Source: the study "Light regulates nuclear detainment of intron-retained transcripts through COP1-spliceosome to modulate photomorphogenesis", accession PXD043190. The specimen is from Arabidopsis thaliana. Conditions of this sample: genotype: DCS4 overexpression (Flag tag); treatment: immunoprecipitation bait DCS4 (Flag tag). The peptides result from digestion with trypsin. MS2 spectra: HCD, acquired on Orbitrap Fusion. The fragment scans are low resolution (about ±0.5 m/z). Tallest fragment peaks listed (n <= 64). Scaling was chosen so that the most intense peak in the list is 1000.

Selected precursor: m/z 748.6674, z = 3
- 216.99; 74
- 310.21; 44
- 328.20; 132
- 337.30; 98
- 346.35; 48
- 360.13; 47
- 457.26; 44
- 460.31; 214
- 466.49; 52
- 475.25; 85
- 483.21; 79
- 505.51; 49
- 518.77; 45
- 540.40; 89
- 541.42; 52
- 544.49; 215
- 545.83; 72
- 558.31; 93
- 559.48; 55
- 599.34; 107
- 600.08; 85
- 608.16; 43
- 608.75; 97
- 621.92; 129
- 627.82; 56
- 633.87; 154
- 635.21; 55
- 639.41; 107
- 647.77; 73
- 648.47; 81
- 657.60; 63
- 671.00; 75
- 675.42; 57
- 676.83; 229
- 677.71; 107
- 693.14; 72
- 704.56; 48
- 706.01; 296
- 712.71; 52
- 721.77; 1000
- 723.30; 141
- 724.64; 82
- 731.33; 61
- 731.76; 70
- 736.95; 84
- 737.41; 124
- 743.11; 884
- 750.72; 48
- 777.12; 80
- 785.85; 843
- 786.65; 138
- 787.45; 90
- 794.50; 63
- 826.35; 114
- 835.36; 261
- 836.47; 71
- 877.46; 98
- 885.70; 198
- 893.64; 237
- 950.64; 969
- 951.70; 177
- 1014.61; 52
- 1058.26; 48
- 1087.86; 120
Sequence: ESEETVKPEQHGGGFGDNGGGR (prob. 99%)
PTMs: none
Elemental formula: C91H138N30O37
Theoretical neutral mass: 2242.9839 Da
Precursor error: -1.6 ppm
Explained intensity: 53%
Bonds covered: 10 of 21
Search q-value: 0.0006
Neutral mass: 2242.980 Da
Order not fixed by the main ion series: P8-E9, H11-G12, G13-D17, N18-R22
Matched peaks: 328.20 (b3-H2O or y4-H2O) | 457.26 (b4-H2O) | 460.31 (y5) | 475.25 (b4) | 544.49 (y12^2) | 558.31 (b5-H2O or y6-NH3) | 608.75 (y13^2) | 633.87 (y19^3 or b18^3) | 657.60 (b6-H2O) | 675.42 (b6) | 706.01 (y21^3) | 721.77 (y15^2) | 724.64 (b14-H2O^2) | 743.11 (prec-H2O^3) | 785.85 (y16^2) | 835.36 (y17^2) | 885.70 (y18^2) | 893.64 (y10) | 1014.61 (y20^2) | 1058.26 (y21^2)